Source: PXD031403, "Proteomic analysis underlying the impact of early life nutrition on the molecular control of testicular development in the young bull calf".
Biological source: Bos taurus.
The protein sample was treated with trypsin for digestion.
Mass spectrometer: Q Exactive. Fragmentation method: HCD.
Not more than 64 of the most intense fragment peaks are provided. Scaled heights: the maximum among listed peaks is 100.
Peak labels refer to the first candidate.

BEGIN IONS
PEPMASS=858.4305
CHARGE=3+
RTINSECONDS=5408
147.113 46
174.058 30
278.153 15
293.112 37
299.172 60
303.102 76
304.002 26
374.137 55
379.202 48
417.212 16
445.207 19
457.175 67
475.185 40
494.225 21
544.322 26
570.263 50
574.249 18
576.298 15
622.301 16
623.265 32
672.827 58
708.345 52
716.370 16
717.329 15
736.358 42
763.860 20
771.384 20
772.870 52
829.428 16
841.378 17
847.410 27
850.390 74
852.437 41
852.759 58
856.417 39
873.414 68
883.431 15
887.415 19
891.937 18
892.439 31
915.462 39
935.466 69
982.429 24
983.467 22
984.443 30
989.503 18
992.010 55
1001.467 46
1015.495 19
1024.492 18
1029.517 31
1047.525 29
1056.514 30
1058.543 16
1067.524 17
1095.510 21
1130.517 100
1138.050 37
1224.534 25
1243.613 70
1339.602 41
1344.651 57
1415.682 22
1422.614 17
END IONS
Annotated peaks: 147.113 y1; 299.172 b3; 445.207 b4-NH3; 544.322 y4; 574.249 b5-NH3; 576.298 y10^2+; 716.370 y6; 771.384 b14-H2O^2+; 847.410 y15-H2O^2+; 852.437 p-H2O^3+; 852.759 p-NH3^3+; 856.417 y15^2+; 883.431 y16-NH3^2+; 891.937 y16^2+; 892.439 y16^2+ isotope; 915.462 y8; 935.466 y17^2+; 992.010 y18^2+; 1015.495 b19^2+; 1047.525 y19-H2O^2+; 1056.514 y19^2+; 1138.050 y20^2+
First choice: QGLYELSAGNFELHVAQGDHFIK
P(correct): 99%
Other candidates: nothing close
Elemental formula: C117H173N31O35
Calculated mass: 2572.2710 Da
Error: -0.5 ppm
Explained intensity: 32%
From protein: Thioredoxin domain-containing protein 5 (TXNDC5, A0A3Q1LUG9)
Residues: 194-216
Precursor neutral mass: 2572.270 Da
Residues the ladder does not order: Q1-L3, G9-L13, H14-V15, A16-Q17, G18-D19, H20-I22